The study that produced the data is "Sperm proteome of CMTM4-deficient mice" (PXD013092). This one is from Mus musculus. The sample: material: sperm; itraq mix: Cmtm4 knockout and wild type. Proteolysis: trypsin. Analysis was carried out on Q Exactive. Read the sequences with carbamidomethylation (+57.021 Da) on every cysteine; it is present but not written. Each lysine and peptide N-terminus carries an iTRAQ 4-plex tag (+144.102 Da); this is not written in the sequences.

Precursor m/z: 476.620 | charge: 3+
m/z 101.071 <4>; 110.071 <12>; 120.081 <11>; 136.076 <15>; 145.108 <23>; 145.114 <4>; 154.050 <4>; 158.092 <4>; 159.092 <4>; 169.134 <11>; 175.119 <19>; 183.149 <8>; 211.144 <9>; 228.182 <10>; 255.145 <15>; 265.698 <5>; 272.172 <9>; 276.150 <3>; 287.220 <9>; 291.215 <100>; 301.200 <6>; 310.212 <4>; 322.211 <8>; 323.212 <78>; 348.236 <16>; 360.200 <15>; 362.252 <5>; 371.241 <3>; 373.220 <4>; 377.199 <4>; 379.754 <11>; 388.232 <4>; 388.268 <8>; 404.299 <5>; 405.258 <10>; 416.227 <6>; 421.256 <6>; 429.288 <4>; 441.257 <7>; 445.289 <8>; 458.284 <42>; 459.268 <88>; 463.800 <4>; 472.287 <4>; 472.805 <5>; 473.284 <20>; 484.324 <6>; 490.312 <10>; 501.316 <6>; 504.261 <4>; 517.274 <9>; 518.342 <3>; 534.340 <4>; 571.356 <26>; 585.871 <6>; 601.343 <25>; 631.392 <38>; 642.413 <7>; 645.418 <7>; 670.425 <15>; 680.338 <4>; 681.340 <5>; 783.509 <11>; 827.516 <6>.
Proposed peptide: SAGLQPVPIVFR
Estimated probability: 99%
Runners-up: none found
Modified residues: only the fixed ones
Molecular formula: C64[13C]3H110N17[15N]O16
Calculated mass: 1426.8418 Da
Protein's organism: Mus musculus
Measured neutral mass: 1426.838 Da
Specificity: one end was not made by the enzyme
Residues whose order the peaks leave open: S1-G3, P6-V7, V10-F11
Ion assignments:
m/z 101.071 <4> (imm Q); 110.071 <12> (?); 120.081 <11> (imm F); 136.076 <15> (?); 145.108 <23> (cleaved tag); 145.114 <4> (?); 154.050 <4> (?); 158.092 <4> (y1-NH3); 159.092 <4> (?); 169.134 <11> (?); 175.119 <19> (y1); 183.149 <8> (?); 211.144 <9> (?); 228.182 <10> (?); 255.145 <15> (?); 265.698 <5> (?); 272.172 <9> (?); 276.150 <3> (?); 287.220 <9> (?); 291.215 <100> (?); 301.200 <6> (?); 310.212 <4> (?); 322.211 <8> (?); 323.212 <78> (?); 348.236 <16> (?); 360.200 <15> (b3); 362.252 <5> (?); 371.241 <3> (?); 373.220 <4> (?); 377.199 <4> (?); 379.754 <11> (?); 388.232 <4> (?); 388.268 <8> (?); 404.299 <5> (?); 405.258 <10> (?); 416.227 <6> (?); 421.256 <6> (y3); 429.288 <4> (?); 441.257 <7> (?); 445.289 <8> (a4); 458.284 <42> (?); 459.268 <88> (?); 463.800 <4> (?); 472.287 <4> (?); 472.805 <5> (?); 473.284 <20> (b4); 484.324 <6> (?); 490.312 <10> (?); 501.316 <6> (?); 504.261 <4> (?); 517.274 <9> (?); 518.342 <3> (?); 534.340 <4> (y4); 571.356 <26> (?); 585.871 <6> (?); 601.343 <25> (b5); 631.392 <38> (y5); 642.413 <7> (?); 645.418 <7> (?); 670.425 <15> (?); 680.338 <4> (?); 681.340 <5> (?); 783.509 <11> (?); 827.516 <6> (y7).